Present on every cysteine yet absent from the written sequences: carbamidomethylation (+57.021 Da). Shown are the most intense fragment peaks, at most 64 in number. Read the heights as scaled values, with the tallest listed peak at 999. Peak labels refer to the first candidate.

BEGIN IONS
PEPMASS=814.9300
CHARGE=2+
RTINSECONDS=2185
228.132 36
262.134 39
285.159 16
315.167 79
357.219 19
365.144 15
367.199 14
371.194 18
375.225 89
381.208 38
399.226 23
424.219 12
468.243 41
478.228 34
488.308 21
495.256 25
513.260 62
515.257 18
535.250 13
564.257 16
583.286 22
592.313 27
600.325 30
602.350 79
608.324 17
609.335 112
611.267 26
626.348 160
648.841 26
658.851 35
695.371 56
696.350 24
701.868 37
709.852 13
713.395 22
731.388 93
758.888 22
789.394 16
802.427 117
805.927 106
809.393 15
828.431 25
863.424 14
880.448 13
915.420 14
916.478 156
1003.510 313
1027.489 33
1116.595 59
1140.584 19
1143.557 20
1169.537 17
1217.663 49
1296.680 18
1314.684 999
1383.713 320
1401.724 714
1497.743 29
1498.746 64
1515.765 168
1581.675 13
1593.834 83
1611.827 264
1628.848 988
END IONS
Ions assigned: b2 = 228.132, b3 = 315.167, y3-H2O = 357.219, y3 = 375.225, internal SPTL = 399.226, y4 = 488.308, b5-H2O = 495.256, b5 = 513.260, y11-H2O²⁺ = 600.325, y5 = 602.350, b6-NH3 = 609.335, b6 = 626.348, y12-H2O²⁺ = 648.841, b7-H2O = 695.371, b7-NH3 = 696.350, b7 = 713.395, y6 = 731.388, y7 = 802.427, p-H2O²⁺ = 805.927, b9-H2O = 880.448, y8 = 916.478, y9 = 1003.510, b10 = 1027.489, y10 = 1116.595, y12-H2O = 1296.680, y12 = 1314.684, y13-H2O = 1383.713, y13 = 1401.724, y14-H2O = 1497.743, y14-NH3 = 1498.746, y14 = 1515.765, p = 1628.848
Top candidate: INSPTLSNAENIIDK
Probability: 0.99
Calculated monoisotopic mass: 1627.8417 Da | Precursor error: +2.3 ppm | Taxon: Flavobacterium johnsoniae

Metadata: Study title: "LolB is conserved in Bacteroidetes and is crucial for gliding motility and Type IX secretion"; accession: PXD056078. Sampled organism(s): Flavobacterium johnsoniae. Enzyme used for proteolysis: trypsin. Acquired on timsTOF Pro.